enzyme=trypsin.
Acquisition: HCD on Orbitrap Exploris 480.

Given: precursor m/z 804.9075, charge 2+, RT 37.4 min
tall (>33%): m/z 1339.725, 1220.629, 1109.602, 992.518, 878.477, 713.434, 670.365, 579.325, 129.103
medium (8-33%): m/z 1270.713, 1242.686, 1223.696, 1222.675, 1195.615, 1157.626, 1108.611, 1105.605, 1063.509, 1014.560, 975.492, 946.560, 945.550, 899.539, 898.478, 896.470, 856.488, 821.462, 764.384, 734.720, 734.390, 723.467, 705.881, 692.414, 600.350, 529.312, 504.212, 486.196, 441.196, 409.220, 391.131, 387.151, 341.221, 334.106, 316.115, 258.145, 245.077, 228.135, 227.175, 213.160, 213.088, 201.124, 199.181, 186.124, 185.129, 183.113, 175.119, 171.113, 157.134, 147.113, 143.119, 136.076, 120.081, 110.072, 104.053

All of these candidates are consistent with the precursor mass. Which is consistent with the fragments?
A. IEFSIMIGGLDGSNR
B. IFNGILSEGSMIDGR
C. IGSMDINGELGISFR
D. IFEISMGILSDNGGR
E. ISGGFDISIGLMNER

Best fit: C
How many b and y ions does each candidate match? 1 for A, 1 for B, 12 for C, 1 for D and 3 for E.

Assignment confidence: 99%
Interpreted peaks: y1 175.119, y3 409.220, y5 579.325, y6 692.414, y7 821.462, y8 878.477, y9 992.518, y10 1105.605, y11 1220.629, b2 171.113, b3 258.145, b5 504.212, y9-NH3 975.492, a2 143.119, int. SMD 334.106, int. GSMD 391.131, imm M 104.053, imm F 120.081